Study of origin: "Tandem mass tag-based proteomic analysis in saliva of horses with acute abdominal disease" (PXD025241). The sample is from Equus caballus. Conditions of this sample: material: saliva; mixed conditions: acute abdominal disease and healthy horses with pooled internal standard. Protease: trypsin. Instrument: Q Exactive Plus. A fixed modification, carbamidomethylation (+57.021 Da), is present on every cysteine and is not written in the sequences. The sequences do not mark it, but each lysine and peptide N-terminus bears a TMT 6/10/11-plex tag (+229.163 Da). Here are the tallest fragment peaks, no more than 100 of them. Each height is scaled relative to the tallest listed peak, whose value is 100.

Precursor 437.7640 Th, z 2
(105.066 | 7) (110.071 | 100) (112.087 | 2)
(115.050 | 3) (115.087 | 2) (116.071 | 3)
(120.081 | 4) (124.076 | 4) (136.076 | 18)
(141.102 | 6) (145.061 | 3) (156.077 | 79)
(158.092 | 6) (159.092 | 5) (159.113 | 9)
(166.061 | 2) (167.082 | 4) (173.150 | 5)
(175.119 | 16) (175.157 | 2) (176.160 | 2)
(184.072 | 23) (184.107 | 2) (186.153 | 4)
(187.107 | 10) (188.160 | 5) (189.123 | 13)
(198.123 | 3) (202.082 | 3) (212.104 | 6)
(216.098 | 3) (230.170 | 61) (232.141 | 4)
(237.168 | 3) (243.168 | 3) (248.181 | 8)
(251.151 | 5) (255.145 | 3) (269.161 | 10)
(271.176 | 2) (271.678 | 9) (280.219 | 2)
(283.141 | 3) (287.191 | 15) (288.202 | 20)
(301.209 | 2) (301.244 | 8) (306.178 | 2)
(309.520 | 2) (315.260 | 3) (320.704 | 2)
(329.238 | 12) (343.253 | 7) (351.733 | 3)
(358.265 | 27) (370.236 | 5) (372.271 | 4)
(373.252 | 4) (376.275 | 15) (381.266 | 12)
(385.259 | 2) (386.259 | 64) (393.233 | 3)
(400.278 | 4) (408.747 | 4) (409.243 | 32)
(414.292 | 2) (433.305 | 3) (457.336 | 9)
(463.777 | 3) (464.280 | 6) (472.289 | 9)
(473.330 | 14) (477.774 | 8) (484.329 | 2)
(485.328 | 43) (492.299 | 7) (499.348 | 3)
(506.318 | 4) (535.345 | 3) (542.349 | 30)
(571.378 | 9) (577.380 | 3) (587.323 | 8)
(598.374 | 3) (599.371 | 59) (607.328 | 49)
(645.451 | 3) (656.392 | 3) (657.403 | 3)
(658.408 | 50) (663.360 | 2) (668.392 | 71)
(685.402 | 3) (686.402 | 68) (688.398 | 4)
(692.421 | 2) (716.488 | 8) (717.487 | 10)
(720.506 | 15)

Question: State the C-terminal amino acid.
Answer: Alanine, A.

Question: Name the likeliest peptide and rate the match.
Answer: GVVGGSVA (prob. 98%)

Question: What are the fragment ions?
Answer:
m/z 189.12: y2
m/z 287.19: b1
m/z 386.26: b2
m/z 485.33: b3
m/z 542.35: b4
m/z 599.37: b5
m/z 686.40: b6
m/z 668.39: b6-18
m/z 358.27: a2
m/z 457.34: a3
m/z 571.38: a5
m/z 658.41: a6
m/z 184.07: int(GGS-18)
m/z 202.08: int(GGS)
m/z 230.17: tag ion

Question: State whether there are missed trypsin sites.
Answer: No, none.

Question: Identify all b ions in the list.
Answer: b1, b2, b3, b4, b5 and b6.

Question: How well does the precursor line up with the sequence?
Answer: With a calculated m/z of 437.7634, the error comes to +1.3 ppm.

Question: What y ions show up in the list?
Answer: y2.